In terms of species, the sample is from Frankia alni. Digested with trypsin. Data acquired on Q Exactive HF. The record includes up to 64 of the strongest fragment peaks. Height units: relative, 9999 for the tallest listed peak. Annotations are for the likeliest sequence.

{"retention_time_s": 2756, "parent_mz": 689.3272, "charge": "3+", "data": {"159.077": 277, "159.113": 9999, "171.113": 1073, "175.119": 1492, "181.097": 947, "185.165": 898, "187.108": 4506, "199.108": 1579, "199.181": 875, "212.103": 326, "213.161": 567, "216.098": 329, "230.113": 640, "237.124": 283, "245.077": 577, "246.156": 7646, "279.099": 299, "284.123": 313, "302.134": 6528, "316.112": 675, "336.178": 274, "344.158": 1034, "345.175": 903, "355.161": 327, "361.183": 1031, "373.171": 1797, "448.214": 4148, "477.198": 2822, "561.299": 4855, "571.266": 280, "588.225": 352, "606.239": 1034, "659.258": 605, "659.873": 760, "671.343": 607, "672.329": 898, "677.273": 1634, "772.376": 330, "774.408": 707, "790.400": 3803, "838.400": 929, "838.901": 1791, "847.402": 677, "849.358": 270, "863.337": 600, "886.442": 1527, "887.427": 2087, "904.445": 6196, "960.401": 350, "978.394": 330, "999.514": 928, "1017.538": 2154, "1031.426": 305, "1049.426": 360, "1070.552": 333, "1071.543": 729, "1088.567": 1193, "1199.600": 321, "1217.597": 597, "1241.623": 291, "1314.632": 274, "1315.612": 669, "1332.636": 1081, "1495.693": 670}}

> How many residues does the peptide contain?
The peptide is 19 residues long.

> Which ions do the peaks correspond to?
175.119 y1 +R, 246.156 y2 +A, 361.183 y3 +D, 181.097 y3 2+, 448.214 y4 +S, 561.299 y5 +I, 790.400 y7 +TQ, 904.445 y8 +N, 1017.538 y9 +L, 1088.567 y10 +A, 1217.597 y11 +E, 1332.636 y12 +D, 1495.693 y13 +Y, 847.402 y15 2+ +PT, 187.108 b2 +SV, 302.134 b3 +D, 373.171 b4 +A, 571.266 b6 +PT, 849.358 b8 +YD, 978.394 b9 +E, 1049.426 b10 +A, 344.158 y3-NH3, 216.098 y4-NH3 2+, 671.343 y6-H2O, 672.329 y6-NH3, 336.178 y6-H2O 2+, 886.442 y8-H2O, 887.427 y8-NH3, 999.514 y9-H2O, 1070.552 y10-H2O, 1071.543 y10-NH3, 1199.600 y11-H2O, 1314.632 y12-H2O, 1315.612 y12-NH3, 838.400 y15-H2O 2+, 838.901 y15-NH3 2+, 284.123 b3-H2O, 355.161 b4-H2O, 960.401 b9-H2O, 1031.426 b10-H2O, 159.113 a2, 345.175 a4, 171.113 int. PT-CO, 199.108 int. PT, 212.103 int. TQ-H2O, 230.113 int. TQ, 245.077 int. DE, 279.099 int. YD, 316.112 int. DEA, 477.198 int. PTYD, 606.239 int. PTYDE, 677.273 int. PTYDEA

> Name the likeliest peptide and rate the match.
1. SVDAPTYDEALNTQISDAR - 0.99

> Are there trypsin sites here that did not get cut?
None.

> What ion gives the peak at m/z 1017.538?
The signal at m/z 1017.538 is annotated y9: the last 9 residues (LNTQISDAR), charge 1+.

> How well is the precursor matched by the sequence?
The calculated value is m/z 689.3273, and the resulting error is -0.1 ppm.